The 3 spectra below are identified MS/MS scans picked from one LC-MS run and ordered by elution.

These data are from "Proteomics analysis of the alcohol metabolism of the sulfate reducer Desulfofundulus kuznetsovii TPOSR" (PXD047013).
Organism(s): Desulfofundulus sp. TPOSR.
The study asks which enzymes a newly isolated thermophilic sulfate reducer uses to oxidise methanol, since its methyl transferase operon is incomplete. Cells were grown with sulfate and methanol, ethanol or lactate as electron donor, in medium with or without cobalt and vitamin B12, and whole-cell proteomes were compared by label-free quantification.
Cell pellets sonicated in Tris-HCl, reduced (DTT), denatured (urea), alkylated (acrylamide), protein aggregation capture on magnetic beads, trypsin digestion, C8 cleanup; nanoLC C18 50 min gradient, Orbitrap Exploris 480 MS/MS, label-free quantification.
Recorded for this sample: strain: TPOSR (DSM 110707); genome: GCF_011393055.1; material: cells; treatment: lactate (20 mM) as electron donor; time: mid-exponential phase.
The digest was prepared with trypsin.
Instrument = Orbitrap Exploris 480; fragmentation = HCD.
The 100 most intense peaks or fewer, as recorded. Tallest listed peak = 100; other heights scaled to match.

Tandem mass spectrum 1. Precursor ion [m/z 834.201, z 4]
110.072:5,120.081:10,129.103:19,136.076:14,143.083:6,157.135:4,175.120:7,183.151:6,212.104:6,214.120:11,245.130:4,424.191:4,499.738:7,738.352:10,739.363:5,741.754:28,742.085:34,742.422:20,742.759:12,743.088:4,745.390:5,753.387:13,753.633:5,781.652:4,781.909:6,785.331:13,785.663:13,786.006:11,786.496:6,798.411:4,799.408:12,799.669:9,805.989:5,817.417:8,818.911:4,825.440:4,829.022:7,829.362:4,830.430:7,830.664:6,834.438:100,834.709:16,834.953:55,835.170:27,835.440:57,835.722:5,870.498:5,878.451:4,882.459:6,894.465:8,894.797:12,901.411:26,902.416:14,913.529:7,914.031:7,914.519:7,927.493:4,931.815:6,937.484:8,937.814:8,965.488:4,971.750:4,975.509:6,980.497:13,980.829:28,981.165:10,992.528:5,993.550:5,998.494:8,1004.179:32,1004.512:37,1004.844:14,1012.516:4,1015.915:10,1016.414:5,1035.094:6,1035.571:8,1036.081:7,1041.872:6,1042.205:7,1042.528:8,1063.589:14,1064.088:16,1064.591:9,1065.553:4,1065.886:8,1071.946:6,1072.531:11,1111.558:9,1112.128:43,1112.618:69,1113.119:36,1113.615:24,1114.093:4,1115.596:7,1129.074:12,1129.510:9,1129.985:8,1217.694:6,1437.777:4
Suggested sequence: DKPYYAYPLPGGWSQVVLREDLPPGFIKK, good, 90%
Annotation: y7 (786.496), y14++ (805.989), y16++ (913.529), y18++ (1035.094), y19++ (1063.589), y20++ (1112.128), y20+++ (741.754), b6 (738.352), b7 (901.411), b8++ (499.738), b9 (1111.558), b23+++ (882.459), y1-H2O (129.103), int. PGG (212.104), int. PYY (424.191), immonium F (120.081), immonium Y (136.076), y20+++ iso1 (742.085), y20+++ iso2 (742.422), y20+++ iso3 (742.759), b7 iso1 (902.416), y16++ iso1 (914.031), y19++ iso1 (1064.088), y19++ iso2 (1064.591)

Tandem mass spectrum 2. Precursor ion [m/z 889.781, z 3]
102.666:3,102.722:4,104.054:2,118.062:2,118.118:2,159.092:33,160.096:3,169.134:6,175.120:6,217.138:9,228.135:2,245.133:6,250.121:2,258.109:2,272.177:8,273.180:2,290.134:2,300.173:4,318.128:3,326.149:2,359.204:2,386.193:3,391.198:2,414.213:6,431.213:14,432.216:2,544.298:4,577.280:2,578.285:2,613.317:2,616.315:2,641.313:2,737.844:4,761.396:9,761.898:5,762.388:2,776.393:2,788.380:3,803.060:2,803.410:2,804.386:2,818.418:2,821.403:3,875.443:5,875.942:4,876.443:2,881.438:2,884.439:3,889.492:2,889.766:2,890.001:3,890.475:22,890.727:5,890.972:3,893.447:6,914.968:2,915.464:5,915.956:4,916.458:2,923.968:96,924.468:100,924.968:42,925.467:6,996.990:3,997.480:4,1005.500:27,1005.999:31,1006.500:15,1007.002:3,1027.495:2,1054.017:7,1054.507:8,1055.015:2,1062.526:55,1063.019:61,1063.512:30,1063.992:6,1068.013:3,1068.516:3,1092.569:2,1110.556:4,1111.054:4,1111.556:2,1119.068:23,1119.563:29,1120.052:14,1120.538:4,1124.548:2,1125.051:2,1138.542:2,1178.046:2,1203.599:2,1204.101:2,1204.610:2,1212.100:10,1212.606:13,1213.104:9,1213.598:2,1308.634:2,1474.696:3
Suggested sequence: LMWLNYPNNPVAVSANREFFER, firm, 99%
Annotation: y1 (175.120), y9++ (578.285), y13++ (761.396), y14++ (818.418), y15++ (875.443), y16++ (923.968), y17++ (1005.500), y18++ (1062.526), y19++ (1119.068), y20++ (1212.100), b2 (245.133), b3 (431.213), b4 (544.298), b6 (821.403), y9-NH3 (1138.542), y11-NH3 (1308.634), y16-H2O++ (914.968), y16-NH3++ (915.464), y17-NH3++ (996.990), y18-NH3++ (1054.017), y19-NH3++ (1110.556), y20-NH3++ (1203.599), b5-NH3 (641.313), b6-NH3 (804.386), a2 (217.138), int. LN (228.135), int. WL-CO (272.177), int. MW-CO (290.134), int. WL (300.173), int. MW (318.128), int. PNN (326.149), int. LNY (391.198), int. WLN (414.213), int. WLNY (577.280), immonium M (104.054), immonium W (159.092), immonium W iso1 (160.096), int. WL-CO iso1 (273.180), b3 iso1 (432.216), y13++ iso1 (761.898), y15++ iso1 (875.942), y15++ iso2 (876.443), y16++ iso1 (924.468), y16++ iso2 (924.968), y16++ iso3 (925.467), y17++ iso1 (1005.999), y17++ iso2 (1006.500), y17++ iso3 (1007.002), y18++ iso1 (1063.019), y18++ iso2 (1063.512), y19-NH3++ iso1 (1111.054), y19-NH3++ iso2 (1111.556), y19++ iso1 (1119.563), y20-NH3++ iso1 (1204.101), y20-NH3++ iso2 (1204.610), y20++ iso1 (1212.606), y20++ iso2 (1213.104), y20++ iso3 (1213.598)

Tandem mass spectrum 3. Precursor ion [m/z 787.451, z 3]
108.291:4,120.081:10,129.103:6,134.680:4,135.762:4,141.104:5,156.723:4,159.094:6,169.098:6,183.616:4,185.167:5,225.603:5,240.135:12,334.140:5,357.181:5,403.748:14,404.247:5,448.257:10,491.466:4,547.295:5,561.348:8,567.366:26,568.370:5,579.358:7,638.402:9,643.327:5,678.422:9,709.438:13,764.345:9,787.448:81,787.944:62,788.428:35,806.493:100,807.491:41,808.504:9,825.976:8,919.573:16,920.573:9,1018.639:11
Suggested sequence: LMDAFWPGPLTLVLPAAPVVPR, good, 90%
Annotation: y5 (567.366), y6 (638.402), y7 (709.438), y8 (806.493), y8++ (403.748), y9 (919.573), y10 (1018.639), b6 (764.345), p+++ (787.448), int. PA-CO (141.104), int. PA (169.098), int. PAA (240.135), int. DAF (334.140), immonium F (120.081), immonium W (159.094), y8++ iso1 (404.247), y5 iso1 (568.370), y8 iso1 (807.491), y9 iso1 (920.573)